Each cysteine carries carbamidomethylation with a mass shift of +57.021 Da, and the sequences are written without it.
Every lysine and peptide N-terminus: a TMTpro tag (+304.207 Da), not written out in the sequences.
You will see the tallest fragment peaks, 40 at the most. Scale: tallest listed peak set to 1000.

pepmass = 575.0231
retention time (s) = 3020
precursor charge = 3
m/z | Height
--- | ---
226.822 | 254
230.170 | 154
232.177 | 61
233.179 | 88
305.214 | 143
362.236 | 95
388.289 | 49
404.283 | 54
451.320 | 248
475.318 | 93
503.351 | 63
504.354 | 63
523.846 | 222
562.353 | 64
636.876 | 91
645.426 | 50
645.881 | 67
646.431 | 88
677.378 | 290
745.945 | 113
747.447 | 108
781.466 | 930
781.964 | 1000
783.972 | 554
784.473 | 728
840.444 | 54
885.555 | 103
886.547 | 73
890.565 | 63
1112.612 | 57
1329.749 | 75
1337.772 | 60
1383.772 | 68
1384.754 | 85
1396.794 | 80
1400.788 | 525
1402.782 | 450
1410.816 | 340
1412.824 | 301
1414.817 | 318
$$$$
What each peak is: b(4) at 677.378 | y(1) at 451.320 | y(3)++ at 523.846 | cleaved tag at 305.214 | b(1) at 362.236 | b(2) at 475.318 | b(6)++ at 636.876 | b(3) at 562.353 | b(5) at 840.444
Suggested sequence: GLSDYKK (0.90)
Mods: only the fixed ones | Chemical formula: C60[13C]21H134N12[15N]6O21 | Theoretical neutral mass: 1722.0498 Da | Error: -1.3 ppm | Share of listed intensity explained: 16% | Cleavages seen: 6 of 6 | Neutral mass: 1722.047 Da

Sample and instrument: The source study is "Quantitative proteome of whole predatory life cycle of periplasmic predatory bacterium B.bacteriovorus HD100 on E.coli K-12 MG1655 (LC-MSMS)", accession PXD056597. The sample was taken from Bdellovibrio bacteriovorus HD100. The sample: strain: HD100 and K-12 MG1655; material: cell pellet; genotype: wild type; medium: Ca/HEPES buffer. Proteolysis was carried out with trypsin. Tandem mass spectra were obtained on Orbitrap Fusion Lumos.